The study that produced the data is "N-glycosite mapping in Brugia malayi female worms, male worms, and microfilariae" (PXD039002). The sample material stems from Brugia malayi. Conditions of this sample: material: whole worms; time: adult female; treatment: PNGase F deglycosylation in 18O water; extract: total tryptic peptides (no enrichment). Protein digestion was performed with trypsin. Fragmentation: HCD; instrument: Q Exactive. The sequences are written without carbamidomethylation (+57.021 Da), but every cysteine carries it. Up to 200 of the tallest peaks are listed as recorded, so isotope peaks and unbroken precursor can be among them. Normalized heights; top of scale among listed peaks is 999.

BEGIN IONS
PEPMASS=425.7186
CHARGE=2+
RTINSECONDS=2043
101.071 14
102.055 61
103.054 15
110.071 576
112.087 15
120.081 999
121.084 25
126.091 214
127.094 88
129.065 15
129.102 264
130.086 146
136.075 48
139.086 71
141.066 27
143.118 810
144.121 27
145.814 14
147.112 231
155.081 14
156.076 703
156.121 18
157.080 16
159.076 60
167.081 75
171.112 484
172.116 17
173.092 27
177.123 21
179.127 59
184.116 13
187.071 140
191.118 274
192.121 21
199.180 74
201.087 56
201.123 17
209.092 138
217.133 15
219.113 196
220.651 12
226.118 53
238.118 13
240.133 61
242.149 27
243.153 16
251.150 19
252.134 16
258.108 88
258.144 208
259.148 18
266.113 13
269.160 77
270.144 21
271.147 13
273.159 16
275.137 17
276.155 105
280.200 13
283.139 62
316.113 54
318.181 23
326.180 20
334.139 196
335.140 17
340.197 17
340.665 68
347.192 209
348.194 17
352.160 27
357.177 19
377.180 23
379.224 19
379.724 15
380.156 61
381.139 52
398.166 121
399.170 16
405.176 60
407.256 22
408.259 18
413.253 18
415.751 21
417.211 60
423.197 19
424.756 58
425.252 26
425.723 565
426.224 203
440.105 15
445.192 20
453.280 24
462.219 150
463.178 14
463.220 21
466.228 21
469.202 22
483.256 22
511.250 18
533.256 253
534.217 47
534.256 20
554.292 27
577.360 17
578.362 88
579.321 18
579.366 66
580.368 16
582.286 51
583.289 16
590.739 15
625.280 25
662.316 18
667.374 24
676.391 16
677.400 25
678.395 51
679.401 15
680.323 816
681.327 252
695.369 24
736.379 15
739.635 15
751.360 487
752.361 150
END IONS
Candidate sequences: {"VAFADAEK": 0.99}
Precursor error: -0.7 ppm | Explained intensity: 60% | Source protein: Dolichyl-diphosphooligosaccharide--protein glycosyltransferase subunit 1 (Bma-ribo-1, A0A0K0JKY4) | Taxon: Brugia malayi | Observed mass: 849.423 Da | Order not shown by the fragments: none
Ions assigned: 147.112 is y1, 276.155 is y2, 347.192 is y3, 462.219 is y4, 533.256 is y5, 680.323 is y6, 340.665 is y6++, 751.360 is y7, 171.112 is b2, 318.181 is b3, 129.102 is y1-H2O, 130.086 is y1-NH3, 258.144 is y2-H2O, 445.192 is y4-NH3, 662.316 is y6-H2O, 143.118 is a2, 159.076 is int. AD-CO, 173.092 is int. AE-CO, 187.071 is int. AD, 191.118 is int. AF-CO, 201.087 is int. AE, 219.113 is int. AF, 258.108 is int. ADA, 316.113 is int. DAE, 334.139 is int. FAD, 405.176 is int. AFAD, 102.055 is imm. E, 120.081 is imm. F, 121.084 is imm. F M+1, 144.121 is a2 M+1, 172.116 is b2 M+1, 192.121 is int. AF-CO M+1, 259.148 is y2-H2O M+1, 335.140 is int. FAD M+1, 348.194 is y3 M+1, 463.220 is y4 M+1, 534.256 is y5 M+1, 681.327 is y6 M+1, 752.361 is y7 M+1